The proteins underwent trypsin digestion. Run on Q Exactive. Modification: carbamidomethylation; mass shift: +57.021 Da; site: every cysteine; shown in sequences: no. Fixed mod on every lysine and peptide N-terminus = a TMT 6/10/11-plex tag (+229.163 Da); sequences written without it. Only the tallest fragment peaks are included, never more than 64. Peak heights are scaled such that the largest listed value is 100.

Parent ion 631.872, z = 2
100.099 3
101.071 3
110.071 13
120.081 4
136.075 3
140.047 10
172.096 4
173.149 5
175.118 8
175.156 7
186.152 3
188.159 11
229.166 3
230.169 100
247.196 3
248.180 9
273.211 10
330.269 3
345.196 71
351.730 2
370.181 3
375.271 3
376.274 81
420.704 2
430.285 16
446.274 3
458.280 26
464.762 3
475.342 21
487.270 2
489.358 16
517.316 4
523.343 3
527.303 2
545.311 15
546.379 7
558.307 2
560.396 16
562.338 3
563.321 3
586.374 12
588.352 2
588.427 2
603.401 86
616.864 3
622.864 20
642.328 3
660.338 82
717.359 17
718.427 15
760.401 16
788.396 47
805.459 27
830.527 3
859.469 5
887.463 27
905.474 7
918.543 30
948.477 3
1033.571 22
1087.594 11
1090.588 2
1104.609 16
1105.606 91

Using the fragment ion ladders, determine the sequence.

The precursor is at m/z 631.872, its charge is 2+, and its neutral mass is 1261.729 Da.

y series | from C-terminus | start H2O + H+ (19.018):
y1 376.274: +357.256 = K(+229.16)
y2 475.342: +99.068 = V
y3 546.379: +71.037 = A
y4 603.401: +57.022 = G
y5 718.427: +115.026 = D
y6 805.459: +87.032 = S
y7 918.543: +113.084 = L/I
Beyond the last y ion, up to the whole peptide (MH+): 344.19 = D with the terminal +229.16

The b series goes from the N-terminus, and its starting value is a proton (1.007):
b1 345.196: +344.189 = D with the terminal +229.16
b2 458.280: +113.084 = L/I
b3 545.311: +87.031 = S
b4 660.338: +115.027 = D
b5 717.359: +57.021 = G
b6 788.396: +71.037 = A
b7 887.463: +99.067 = V
Remainder from the last b ion to MH+ minus water: 357.26 = K(+229.16)

The matched peptide is DLSDGAVK, calculated mass 1261.728 Da. Caveat: nothing in these steps tells L from I.

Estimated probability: 99%
Assignments:
ion	m/z
intact tag	230.17
b(1)	345.20
y(1)	376.27
a(2)	430.29
b(2)	458.28
y(2)	475.34
a(3)	517.32
b(3)-H2O	527.30
b(3)	545.31
y(3)	546.38
y(4)-NH3	586.37
y(4)	603.40
precursor-H2O 2+	622.86
b(4)-H2O	642.33
b(4)	660.34
b(5)	717.36
y(5)	718.43
a(6)	760.40
b(6)	788.40
y(6)	805.46
a(7)	859.47
b(7)	887.46
y(7)	918.54